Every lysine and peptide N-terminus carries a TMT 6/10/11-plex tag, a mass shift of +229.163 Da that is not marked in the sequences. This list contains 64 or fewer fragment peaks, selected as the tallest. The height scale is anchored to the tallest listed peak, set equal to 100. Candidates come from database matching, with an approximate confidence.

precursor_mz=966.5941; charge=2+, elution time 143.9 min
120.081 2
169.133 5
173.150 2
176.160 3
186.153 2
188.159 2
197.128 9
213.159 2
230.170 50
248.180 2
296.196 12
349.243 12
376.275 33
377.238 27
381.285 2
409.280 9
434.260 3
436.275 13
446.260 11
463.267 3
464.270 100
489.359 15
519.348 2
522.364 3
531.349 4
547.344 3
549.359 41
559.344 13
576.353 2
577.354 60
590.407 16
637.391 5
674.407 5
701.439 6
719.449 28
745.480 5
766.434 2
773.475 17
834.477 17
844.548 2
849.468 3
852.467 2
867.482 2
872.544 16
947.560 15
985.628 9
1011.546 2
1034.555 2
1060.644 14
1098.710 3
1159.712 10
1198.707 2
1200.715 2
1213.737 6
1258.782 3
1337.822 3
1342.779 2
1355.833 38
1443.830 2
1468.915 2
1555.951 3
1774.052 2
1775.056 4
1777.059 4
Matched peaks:
376.275,y1
489.359,y2
590.407,y3
719.449,y4
834.477,y5
947.560,y6
1060.644,y7
1159.712,y8
1258.782,y9
1355.833,y10
1468.915,y11
1555.951,y12
377.238,b1
464.270,b2
577.354,b3
674.407,b4
773.475,b5
872.544,b6
985.628,b7
1098.710,b8
1213.737,b9
1342.779,b10
1443.830,b11
701.439,y4-H2O
1337.822,y10-H2O
446.260,b2-H2O
559.344,b3-H2O
349.243,a1
436.275,a2
549.359,a3
745.480,a5
844.548,a6
169.133,int. PV-CO
197.128,int. PV
213.159,int. VL
296.196,int. PVV
409.280,int. IPVV
522.364,int. PVVLL
637.391,int. PVVLLD
120.081,imm(F)
230.170,tag ion
Peptide: FSIPVVLLDETLK
Match probability: 0.99
Precursor error: -0.6 ppm; Matched intensity: 92%; Backbone bonds with an ion: 12 of 12; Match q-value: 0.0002; Measured neutral mass: 1931.174 Da; Order not shown by the fragments: none

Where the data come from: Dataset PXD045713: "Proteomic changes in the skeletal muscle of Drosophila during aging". The sample comes from Drosophila melanogaster. Sample details: run type: fraction series; strain: w1118; material: thorax (skeletal muscle), male; mixed conditions: age 1 week and 8 weeks; fraction: 11. The protein sample was treated with trypsin for digestion. The instrument in this experiment was Orbitrap Fusion; ions were fragmented by HCD.